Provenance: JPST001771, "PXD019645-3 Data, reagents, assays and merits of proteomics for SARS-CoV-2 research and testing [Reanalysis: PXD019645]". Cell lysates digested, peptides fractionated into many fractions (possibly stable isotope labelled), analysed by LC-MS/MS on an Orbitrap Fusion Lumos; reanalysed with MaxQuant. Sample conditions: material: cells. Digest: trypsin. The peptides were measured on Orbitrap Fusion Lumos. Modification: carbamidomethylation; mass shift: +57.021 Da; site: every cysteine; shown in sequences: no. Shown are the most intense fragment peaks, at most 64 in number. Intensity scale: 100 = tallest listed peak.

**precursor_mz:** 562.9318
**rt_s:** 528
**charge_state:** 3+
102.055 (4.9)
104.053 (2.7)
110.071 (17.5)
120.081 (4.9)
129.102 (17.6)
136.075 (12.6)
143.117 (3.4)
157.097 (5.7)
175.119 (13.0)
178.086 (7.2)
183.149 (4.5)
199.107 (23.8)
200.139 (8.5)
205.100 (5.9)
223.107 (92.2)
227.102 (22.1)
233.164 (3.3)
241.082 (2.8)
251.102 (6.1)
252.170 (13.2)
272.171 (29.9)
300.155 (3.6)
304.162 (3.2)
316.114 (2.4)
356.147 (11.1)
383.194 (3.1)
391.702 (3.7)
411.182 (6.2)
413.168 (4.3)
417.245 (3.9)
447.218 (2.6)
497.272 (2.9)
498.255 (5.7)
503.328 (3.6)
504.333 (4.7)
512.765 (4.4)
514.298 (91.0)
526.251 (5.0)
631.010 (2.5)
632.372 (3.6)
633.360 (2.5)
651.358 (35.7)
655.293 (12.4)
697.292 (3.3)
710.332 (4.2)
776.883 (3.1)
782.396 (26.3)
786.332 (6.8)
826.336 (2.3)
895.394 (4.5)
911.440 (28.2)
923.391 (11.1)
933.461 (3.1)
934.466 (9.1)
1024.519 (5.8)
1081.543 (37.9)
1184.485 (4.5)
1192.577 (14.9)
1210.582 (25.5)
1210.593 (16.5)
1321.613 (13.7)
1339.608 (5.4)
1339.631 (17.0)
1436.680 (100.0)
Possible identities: {"SYPEEGLEMHPLER": 0.99}
Precursor mass error: +1.0 ppm
Bond coverage: 12 of 13
Precursor neutral mass: 1685.774 Da
Order not fixed by the main ion series: S1-Y2
Identified fragments: 175.119 y1, 304.162 y2, 417.245 y3, 514.298 y4, 651.358 y5, 782.396 y6, 391.702 y6++, 911.440 y7, 1024.519 y8, 512.765 y8++, 1081.543 y9, 1210.593 y10, 1339.631 y11, 1436.680 y12, 251.102 b2, 497.272 y4-NH3, 447.218 y7-H2O++, 1192.577 y10-H2O, 1321.613 y11-H2O, 710.332 y12-NH3++, 223.107 a2, 199.107 internal-PE-CO, 227.102 internal-PE, 300.155 internal-EGL, 316.114 internal-EEG, 356.147 internal-PEE, 413.168 internal-PEEG, 526.251 internal-PEEGL, 655.293 internal-PEEGLE, 102.055 immonium E, 104.053 immonium M, 110.071 immonium H, 136.075 immonium Y